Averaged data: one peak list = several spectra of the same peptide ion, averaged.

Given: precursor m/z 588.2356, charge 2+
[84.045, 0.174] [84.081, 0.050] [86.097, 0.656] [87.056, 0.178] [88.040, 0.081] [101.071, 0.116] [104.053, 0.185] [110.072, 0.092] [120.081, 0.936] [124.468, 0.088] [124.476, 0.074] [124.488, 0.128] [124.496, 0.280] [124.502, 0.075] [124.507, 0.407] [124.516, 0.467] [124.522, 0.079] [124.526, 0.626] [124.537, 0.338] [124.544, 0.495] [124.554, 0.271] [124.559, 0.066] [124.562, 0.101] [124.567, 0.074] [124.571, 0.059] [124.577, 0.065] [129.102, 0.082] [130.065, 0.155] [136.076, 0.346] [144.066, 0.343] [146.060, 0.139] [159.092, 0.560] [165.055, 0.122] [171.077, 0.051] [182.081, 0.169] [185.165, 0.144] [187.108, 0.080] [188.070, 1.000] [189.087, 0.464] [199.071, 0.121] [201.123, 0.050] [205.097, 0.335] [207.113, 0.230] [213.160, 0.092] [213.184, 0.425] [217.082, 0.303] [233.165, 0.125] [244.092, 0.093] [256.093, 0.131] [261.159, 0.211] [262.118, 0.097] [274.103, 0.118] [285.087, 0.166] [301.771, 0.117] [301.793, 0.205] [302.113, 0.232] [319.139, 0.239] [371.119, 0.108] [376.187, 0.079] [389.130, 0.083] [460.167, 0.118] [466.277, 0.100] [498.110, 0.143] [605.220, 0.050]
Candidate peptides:
1. DTGDAYSFNW | 0.99
PTMs: none
Formula: C53H66N12O19
Calculated monoisotopic mass: 1174.4567 Da
Cleavages seen: 6 of 9
Protein's organism: Escherichia coli
Order not fixed by the main ion series: D1-T2, Y6-F8
Ion assignments:
205.097: y1
319.139: y2
217.082: b2
274.103: b3
389.130: b4
460.167: b5
302.113: y2-NH3
199.071: b2-H2O
256.093: b3-H2O
371.119: b4-H2O
605.220: b6-H2O
88.040: a1
189.087: a2
244.092: int. GDA
87.056: imm. N
120.081: imm. F
136.076: imm. Y
159.092: imm. W

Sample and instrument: The analysed material came from Escherichia coli. Fragmentation technique: HCD.